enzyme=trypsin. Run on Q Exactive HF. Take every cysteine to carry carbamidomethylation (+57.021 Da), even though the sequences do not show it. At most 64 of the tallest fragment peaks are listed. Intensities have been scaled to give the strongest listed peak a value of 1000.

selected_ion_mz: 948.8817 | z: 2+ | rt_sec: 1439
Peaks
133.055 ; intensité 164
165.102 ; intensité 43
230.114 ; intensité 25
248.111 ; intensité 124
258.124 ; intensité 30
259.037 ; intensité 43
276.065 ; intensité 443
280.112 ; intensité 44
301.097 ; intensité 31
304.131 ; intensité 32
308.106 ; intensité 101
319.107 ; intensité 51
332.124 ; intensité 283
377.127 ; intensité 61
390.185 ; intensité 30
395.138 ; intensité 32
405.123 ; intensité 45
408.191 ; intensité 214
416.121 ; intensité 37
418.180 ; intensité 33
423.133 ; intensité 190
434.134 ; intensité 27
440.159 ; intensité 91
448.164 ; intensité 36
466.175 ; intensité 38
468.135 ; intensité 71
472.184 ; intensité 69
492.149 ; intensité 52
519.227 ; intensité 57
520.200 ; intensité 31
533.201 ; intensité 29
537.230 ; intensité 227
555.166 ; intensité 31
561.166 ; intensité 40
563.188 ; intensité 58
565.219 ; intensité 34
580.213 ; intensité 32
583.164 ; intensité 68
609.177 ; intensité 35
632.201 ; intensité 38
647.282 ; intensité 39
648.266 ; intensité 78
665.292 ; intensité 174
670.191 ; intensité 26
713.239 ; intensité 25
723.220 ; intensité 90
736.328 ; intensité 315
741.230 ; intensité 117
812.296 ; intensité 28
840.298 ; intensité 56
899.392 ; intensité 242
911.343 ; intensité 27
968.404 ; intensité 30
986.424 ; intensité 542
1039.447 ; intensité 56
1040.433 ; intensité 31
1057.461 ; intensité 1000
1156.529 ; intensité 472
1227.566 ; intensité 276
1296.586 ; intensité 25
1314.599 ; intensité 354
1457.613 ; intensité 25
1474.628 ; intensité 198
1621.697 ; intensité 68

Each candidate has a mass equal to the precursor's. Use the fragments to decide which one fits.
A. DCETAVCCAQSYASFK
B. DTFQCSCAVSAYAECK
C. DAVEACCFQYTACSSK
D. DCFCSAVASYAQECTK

D, i.e. DCFCSAVASYAQECTK.

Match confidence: very high
Peak assignments:
mz,ion
1057.461,y9
986.424,y8
1156.529,y10
276.065,b2
1314.599,y12
736.328,y6
1227.566,y11
899.392,y7
537.230,y4
408.191,y3
1474.628,y13
423.133,b3
665.292,y5
741.230,b6
308.106,internal CF
723.220,b6-H2O
648.266,y5-NH3
468.135,internal CFC
583.164,b4
1621.697,y14
519.227,y4-H2O
1039.447,y9-H2O
840.298,b7
319.107,internal CSA
405.123,b3-H2O
280.112,internal CF-CO
647.282,y5-H2O
466.175,internal FCSA
395.138,a3
555.166,a4
1040.433,y9-NH3
301.097,internal CSA-H2O
968.404,y8-H2O
911.343,b8
670.191,b5
713.239,a6
1296.586,y12-H2O
1457.613,y13-NH3